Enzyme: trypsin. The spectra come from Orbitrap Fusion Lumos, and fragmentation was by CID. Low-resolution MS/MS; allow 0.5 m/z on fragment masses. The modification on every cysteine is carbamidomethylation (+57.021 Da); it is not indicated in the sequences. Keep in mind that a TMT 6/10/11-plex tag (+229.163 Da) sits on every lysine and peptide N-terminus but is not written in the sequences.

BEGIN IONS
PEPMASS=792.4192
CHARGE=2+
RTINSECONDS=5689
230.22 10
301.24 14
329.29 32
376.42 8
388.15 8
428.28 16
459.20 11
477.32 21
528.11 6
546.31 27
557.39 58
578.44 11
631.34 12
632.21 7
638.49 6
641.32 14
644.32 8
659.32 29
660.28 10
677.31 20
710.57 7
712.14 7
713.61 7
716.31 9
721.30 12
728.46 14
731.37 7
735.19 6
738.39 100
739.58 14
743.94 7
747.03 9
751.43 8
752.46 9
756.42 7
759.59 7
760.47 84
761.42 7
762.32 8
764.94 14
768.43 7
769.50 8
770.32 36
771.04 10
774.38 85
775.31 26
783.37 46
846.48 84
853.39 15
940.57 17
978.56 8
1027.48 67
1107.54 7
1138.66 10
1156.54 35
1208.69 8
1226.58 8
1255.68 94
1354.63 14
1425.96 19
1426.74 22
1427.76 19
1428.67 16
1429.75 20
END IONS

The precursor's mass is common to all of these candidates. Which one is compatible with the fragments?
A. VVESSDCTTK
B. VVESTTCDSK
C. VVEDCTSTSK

The peptide is VVESSDCTTK (A). The matched b and y ions number 17 for A, 13 for B and 10 for C.

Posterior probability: 99%
What each peak is: a1 = 301.24, b1 = 329.29, y1 = 376.42, b2 = 428.28, y2 = 477.32, b3 = 557.39, y3 = 578.44, b4 = 644.32, y4-NH3 = 721.30, b5 = 731.37, y4 = 738.39, y4 13C = 739.58, precursor-H2O^2 = 783.37, b6 = 846.48, y5 = 853.39, y6 = 940.57, a7 = 978.56, y7 = 1027.48, b8 = 1107.54, y8 = 1156.54, b9 = 1208.69, y9 = 1255.68